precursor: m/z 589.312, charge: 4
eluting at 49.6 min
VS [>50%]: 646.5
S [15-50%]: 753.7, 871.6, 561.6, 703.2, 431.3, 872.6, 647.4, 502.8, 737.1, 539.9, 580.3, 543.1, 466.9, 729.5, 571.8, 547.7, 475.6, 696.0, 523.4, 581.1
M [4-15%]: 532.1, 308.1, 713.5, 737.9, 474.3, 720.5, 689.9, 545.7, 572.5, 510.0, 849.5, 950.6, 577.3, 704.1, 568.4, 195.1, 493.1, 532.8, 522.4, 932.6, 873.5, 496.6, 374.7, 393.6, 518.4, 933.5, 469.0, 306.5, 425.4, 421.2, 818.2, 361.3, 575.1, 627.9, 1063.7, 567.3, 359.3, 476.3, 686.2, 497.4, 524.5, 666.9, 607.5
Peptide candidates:
#1 APTHEALETIIGHLPYHDALR, 99%
Molecular formula: C106H164N30O31 | Monoisotopic mass: 2353.2179 Da | Bond coverage: 10 of 20 | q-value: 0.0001
Explained peaks: y11++ 646.5 | y13++ 753.7 | y7 871.6 | y9++ 561.6 | y12++ 703.2 | y13+++ 502.8 | y18+++ 696.0 | b10-H2O++ 523.4 | y4 474.3 | b7 720.5 | b19+++ or y18-H2O+++ 689.9 | b8 849.5 | b9 950.6 | y8++ 493.1 | b5-H2O 518.4 | y14++ 818.2 | b10 1063.7 | y3 359.3

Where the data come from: Origin (species): Trypanosoma brucei brucei TREU927. Conditions of this sample: strain: TREU927; material: affinity-purified mitoribosomal small subunit assembly intermediate. Digestion was done with trypsin. What were the spectra measured on? LTQ Orbitrap Elite. Fragment masses are of low resolution, good to about 0.5 m/z.